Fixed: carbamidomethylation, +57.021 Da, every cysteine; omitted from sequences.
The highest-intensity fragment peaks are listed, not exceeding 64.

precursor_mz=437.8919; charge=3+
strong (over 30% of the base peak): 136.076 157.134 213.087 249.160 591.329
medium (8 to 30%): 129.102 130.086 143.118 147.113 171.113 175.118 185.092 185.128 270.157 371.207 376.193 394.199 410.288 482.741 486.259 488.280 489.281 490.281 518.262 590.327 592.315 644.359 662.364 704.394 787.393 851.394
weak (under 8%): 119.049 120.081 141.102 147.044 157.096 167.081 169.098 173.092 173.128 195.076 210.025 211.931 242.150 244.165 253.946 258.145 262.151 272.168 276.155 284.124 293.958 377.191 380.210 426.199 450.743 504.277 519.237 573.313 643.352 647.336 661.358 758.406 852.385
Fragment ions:
147.113,y1
276.155,y2
519.237,y4
647.336,y5
851.394,y7
426.199,y7^2+
482.741,y8^2+
518.262,y9^2+
129.102,y1-H2O
130.086,y1-NH3
258.145,y2-H2O
787.393,y7-CH4SO
394.199,y7-CH4SO^2+
450.743,y8-CH4SO^2+
486.259,y9-CH4SO^2+
249.160,a2
242.150,int(ALG)
136.076,immonium Y
Hits:
1. YLALGM(+15.99)KNEEK, 85%
2. YIALGM(+15.99)KNEEK, 10%
I/L variants: identical fragment masses.
Calculated mass: 1310.6540 Da | Order taken from the database: Y1-L2, G5-M6, N8-E9

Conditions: For digestion, trypsin was used.